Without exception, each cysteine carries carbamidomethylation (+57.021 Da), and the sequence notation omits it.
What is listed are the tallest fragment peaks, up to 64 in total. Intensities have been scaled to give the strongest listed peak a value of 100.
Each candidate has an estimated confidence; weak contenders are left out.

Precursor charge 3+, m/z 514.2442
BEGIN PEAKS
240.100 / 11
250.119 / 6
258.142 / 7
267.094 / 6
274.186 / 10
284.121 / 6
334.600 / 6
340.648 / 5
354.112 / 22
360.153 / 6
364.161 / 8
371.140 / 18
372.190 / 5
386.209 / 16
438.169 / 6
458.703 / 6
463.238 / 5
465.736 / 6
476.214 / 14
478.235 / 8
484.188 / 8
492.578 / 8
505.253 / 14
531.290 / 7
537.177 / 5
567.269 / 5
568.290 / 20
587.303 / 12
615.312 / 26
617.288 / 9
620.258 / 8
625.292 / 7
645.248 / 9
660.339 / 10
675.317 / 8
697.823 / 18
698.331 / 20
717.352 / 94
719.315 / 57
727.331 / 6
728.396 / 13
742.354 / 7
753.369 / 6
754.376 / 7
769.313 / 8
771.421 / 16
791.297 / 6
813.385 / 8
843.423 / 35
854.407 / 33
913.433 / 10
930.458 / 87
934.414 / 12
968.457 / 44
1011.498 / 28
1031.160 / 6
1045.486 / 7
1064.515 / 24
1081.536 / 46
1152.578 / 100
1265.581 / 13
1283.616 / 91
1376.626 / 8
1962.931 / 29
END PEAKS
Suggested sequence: EQMALNHGEEQVR (0.99)
Molecular formula: C62H101N21O23S | Theoretical neutral mass: 1539.7100 Da | Precursor error: +0.5 ppm | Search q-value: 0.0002 | From protein: Bisphosphoglycerate mutase (BPGM, P07738) | Residues: 101-113 | Neutral mass: 1539.711 Da | Order not shown by the fragments: E1-Q2, E10-Q11, V12-R13
Fragment annotation:
| m/z | ion |
|---|---|
| 240.100 | b2-H2O+ |
| 274.186 | y2+ |
| 371.140 | b3-H2O+ |
| 476.214 | y8-NH3++ |
| 531.290 | y4+ |
| 660.339 | y5+ |
| 697.823 | y12-NH3++ |
| 717.352 | y6+ |
| 854.407 | y7+ |
| 968.457 | y8+ |
| 1064.515 | y9-NH3+ |
| 1081.536 | y9+ |
| 1152.578 | y10+ |
| 1283.616 | y11+ |

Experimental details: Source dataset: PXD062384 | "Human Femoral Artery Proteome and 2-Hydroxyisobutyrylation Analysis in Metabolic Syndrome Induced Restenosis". The sample under study is from Homo sapiens. Proteins were subjected to digestion with trypsin. Spectrometer: timsTOF Pro. Note that fragments of known charge are reported as if singly charged.